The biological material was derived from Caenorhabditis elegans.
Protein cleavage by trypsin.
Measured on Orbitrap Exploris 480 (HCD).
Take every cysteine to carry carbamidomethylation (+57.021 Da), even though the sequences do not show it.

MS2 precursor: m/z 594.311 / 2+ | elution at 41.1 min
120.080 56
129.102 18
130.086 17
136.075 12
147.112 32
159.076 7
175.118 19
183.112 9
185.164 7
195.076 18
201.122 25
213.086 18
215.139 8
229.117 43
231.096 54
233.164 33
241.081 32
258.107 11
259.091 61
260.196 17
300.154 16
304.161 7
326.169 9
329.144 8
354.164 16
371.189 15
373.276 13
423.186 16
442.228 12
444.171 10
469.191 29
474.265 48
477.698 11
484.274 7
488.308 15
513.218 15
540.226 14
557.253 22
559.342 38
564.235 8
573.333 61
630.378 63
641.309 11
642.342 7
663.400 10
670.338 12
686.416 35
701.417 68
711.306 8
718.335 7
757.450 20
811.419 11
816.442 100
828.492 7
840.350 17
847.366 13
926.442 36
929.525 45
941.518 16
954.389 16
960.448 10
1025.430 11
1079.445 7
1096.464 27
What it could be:
1. EELDAAADLIK	99%
Calculated mass: 1186.6081 Da; Protein: Cell division cycle 5-like protein (cdc-5l, G5EFC4); Position in protein: 575-585; Taxon: Caenorhabditis elegans; Precursor neutral mass: 1186.607 Da
Annotated peaks: 129.102 y1-H2O | 130.086 y1-NH3 | 147.112 y1 | 201.122 LD-CO internal | 229.117 LD internal | 231.096 a2 | 241.081 b2-H2O | 258.107 DAA internal | 259.091 b2 | 260.196 y2 | 300.154 LDA internal | 329.144 DAAA internal | 354.164 b3-H2O | 371.189 LDAA internal | 373.276 y3 | 469.191 b4-H2O | 488.308 y4 | 540.226 b5-H2O | 559.342 y5 | 630.378 y6 | 701.417 y7 | 816.442 y8 | 929.525 y9